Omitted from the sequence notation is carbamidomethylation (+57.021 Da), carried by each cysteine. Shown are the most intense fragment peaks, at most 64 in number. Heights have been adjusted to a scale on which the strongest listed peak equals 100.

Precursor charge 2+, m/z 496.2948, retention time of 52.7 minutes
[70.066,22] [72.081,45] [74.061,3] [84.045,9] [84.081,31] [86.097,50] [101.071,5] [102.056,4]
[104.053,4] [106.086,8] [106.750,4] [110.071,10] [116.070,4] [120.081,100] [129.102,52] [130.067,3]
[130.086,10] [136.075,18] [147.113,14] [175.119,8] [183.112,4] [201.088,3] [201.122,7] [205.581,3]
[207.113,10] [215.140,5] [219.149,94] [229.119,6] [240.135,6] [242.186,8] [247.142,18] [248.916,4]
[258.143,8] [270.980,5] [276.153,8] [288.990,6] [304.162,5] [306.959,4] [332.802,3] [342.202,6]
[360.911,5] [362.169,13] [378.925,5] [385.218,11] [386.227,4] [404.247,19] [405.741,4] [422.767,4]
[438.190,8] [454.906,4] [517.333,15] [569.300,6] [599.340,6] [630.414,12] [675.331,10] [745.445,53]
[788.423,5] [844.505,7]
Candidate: FVDIIKEK
Chance of being right: 99%
Modified residues: none
Precursor error: +0.1 ppm
Share of listed intensity explained: 73%
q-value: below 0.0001
From protein: Adenylosuccinate lyase (BATR1942_00745, A0ABM5LTJ1)
Position in protein: 120-127
Protein's organism: Bacillus atrophaeus
Neutral mass: 990.575 Da
Stretches of unproven order: none
Interpreted peaks:
[70.066,22][unknown] [72.081,45][immonium V] [74.061,3][unknown] [84.045,9][immonium E-H2O] [84.081,31][immonium K-NH3] [86.097,50][immonium L/I] [101.071,5][unknown] [102.056,4][unknown]
[104.053,4][unknown] [106.086,8][unknown] [106.750,4][unknown] [110.071,10][unknown] [116.070,4][unknown] [120.081,100][immonium F] [129.102,52][y1-H2O+] [130.067,3][unknown]
[130.086,10][y1-NH3+] [136.075,18][unknown] [147.113,14][y1+] [175.119,8][unknown] [183.112,4][unknown] [201.088,3][unknown] [201.122,7][internal DI-CO] [205.581,3][unknown]
[207.113,10][unknown] [215.140,5][unknown] [219.149,94][a2+] [229.119,6][internal DI] [240.135,6][unknown] [242.186,8][internal IK] [247.142,18][b2+] [248.916,4][unknown]
[258.143,8][y2-H2O+] [270.980,5][unknown] [276.153,8][y2+] [288.990,6][unknown] [304.162,5][unknown] [306.959,4][unknown] [332.802,3][unknown] [342.202,6][internal DII]
[360.911,5][unknown] [362.169,13][b3+] [378.925,5][unknown] [385.218,11][unknown] [386.227,4][unknown] [404.247,19][y3+] [405.741,4][unknown] [422.767,4][y7++]
[438.190,8][unknown] [454.906,4][unknown] [517.333,15][y4+] [569.300,6][unknown] [599.340,6][unknown] [630.414,12][y5+] [675.331,10][unknown] [745.445,53][y6+]
[788.423,5][unknown] [844.505,7][y7+]

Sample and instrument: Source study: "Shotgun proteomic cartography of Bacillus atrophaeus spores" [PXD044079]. The material is from Bacillus atrophaeus ATCC 9372. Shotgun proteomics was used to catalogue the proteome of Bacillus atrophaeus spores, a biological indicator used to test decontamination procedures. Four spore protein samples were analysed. Recorded for this sample: strain: ATCC 9372; material: spores; extract: SDS-PAGE single band, trypsin digest. Protein digestion was performed with trypsin. Measured on Q Exactive HF.